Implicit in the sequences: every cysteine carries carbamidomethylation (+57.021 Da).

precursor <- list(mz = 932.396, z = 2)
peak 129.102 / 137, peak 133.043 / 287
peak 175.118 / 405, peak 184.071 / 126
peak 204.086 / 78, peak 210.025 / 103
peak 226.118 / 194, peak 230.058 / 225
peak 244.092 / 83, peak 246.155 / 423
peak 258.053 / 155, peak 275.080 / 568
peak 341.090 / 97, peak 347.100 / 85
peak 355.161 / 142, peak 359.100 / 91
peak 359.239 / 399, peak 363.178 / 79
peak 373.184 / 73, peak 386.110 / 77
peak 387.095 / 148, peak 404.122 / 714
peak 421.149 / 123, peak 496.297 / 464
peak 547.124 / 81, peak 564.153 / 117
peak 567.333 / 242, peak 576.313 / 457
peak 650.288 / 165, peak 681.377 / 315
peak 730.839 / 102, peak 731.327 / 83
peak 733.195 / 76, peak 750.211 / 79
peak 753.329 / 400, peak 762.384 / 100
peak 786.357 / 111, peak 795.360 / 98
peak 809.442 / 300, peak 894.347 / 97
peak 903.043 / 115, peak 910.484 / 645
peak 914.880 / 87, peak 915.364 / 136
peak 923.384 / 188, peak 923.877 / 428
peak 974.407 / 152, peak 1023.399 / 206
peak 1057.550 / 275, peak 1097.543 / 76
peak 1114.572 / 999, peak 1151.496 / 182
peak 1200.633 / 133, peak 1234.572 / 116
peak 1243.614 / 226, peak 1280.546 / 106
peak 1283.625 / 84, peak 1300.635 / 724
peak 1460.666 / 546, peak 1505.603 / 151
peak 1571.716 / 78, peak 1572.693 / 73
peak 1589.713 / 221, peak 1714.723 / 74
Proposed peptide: CNECGEGFTQNAHLAR
Certainty: 0.99
Chemical formula: C74H114N26O27S2
Calculated mass: 1862.7788 Da
Share of listed intensity explained: 69%
Species: Mus musculus
Precursor neutral mass: 1862.777 Da
Order not fixed by the main ion series: C1-N2
Labelled peaks: a1 = 133.043; y1 = 175.118; internal NE = 244.092; y2 = 246.155; b2-NH3 = 258.053; b2 = 275.080; internal ECG = 347.100; y3 = 359.239; b3-H2O = 386.110; b3-NH3 = 387.095; b3 = 404.122; y4 = 496.297; b4-NH3 = 547.124; b4 = 564.153; y5 = 567.333; y6 = 681.377; y13^2 = 730.839; b6-NH3 = 733.195; b6 = 750.211; y14-H2O^2 = 786.357; y14^2 = 795.360; y7 = 809.442; y8 = 910.484; precursor-H2O^2 = 923.384; precursor-NH3^2 = 923.877; y9 = 1057.550; y10-NH3 = 1097.543; y10 = 1114.572; y11 = 1243.614; y12 = 1300.635; y13 = 1460.666; y14-NH3 = 1572.693; y14 = 1589.713

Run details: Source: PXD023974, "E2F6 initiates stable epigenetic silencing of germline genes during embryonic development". The sample is from Mus musculus. Experimental condition: strain: E14TG2a embryonic stem cells; material: nuclear extract; genotype: control (no tagged E2F6); treatment: anti-HA immunoprecipitation. Mass spectrometer used: Q Exactive Plus.